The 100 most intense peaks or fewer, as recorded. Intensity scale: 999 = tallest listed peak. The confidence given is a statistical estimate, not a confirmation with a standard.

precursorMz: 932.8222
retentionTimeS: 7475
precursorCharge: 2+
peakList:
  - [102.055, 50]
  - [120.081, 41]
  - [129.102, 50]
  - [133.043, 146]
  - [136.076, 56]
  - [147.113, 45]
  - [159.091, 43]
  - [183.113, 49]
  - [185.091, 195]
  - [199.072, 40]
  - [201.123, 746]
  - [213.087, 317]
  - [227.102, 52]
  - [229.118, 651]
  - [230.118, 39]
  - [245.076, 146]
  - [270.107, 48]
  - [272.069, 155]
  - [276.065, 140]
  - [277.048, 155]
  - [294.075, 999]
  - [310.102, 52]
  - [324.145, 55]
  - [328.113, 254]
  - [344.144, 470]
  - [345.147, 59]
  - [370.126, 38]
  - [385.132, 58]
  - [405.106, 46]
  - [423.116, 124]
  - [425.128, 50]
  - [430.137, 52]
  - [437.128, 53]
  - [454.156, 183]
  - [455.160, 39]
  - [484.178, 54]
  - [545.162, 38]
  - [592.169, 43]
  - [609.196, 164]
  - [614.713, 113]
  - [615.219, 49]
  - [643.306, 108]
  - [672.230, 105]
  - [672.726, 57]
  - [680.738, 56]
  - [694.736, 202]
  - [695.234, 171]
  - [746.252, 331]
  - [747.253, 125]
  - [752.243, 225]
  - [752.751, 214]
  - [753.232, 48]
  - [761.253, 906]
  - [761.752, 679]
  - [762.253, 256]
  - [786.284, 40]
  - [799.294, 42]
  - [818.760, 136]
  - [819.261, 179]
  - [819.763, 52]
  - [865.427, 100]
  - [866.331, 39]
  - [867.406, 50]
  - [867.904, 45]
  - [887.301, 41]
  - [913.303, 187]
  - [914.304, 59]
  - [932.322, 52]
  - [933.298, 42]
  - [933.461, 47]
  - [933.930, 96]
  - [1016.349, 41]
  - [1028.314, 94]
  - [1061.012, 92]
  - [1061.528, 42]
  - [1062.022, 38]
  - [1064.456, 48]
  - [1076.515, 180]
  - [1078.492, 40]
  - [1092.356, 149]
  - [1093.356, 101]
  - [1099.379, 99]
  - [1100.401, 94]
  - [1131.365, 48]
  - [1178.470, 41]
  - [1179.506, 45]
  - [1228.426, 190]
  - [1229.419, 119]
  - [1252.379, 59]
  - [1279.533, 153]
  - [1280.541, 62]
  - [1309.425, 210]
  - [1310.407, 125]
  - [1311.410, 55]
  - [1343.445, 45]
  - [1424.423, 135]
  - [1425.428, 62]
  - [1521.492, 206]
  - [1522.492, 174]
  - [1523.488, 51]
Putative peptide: VEDPDGC[Carbamidomethyl]C[Carbamidomethyl]WHWEC[Carbamidomethyl]D
Reliability: high
Elemental formula: C77H101N21O28S3
Mass error: +0.6 ppm
Bonds covered: 10 of 13
Protein: Mucin-2 (MUC2, Q02817)
Protein positions: 4575-4588
Observed mass: 1863.630 Da
Order taken from the database: V1-E2, C8-W9, C13-D14
Fragment annotation: y2 (294.075), y3 (423.116), y4 (609.196), y5 (746.252), y7 (1092.356), y8 (1252.379), y9 (1309.425), y10 (1424.423), y11 (1521.492), y11^2 (761.253), y12^2 (818.760), b2 (229.118), b3 (344.144), b12^2 (786.284), y2-H2O (276.065), y3-H2O (405.106), y11-H2O^2 (752.243), a2 (201.123), internal-DP-CO (185.091), internal-DP (213.087), internal-ED (245.076), internal-PDG (270.107), internal-WH (324.145), internal-DPD (328.113), internal-DPDG (385.132), internal-PDGC[Carbamidomethyl] (430.137), internal-C[Carbamidomethyl]WH (484.178), immonium E (102.055), immonium C(cam) (133.043), immonium W (159.091), b3+i (345.147), y5+i (747.253), y11-H2O^2+i (752.751), y11^2+i (761.752), y11^2+2i (762.253), y12^2+i (819.261), y12^2+2i (819.763), y7+i (1093.356), y10+i (1425.428), y11+i (1522.492), y11+2i (1523.488)

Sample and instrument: This sample is of Homo sapiens origin. Sample details: material: colorectal tissue, microdissected cells (FFPE); clinical group: normal mucosa. Fragment ions were generated by HCD.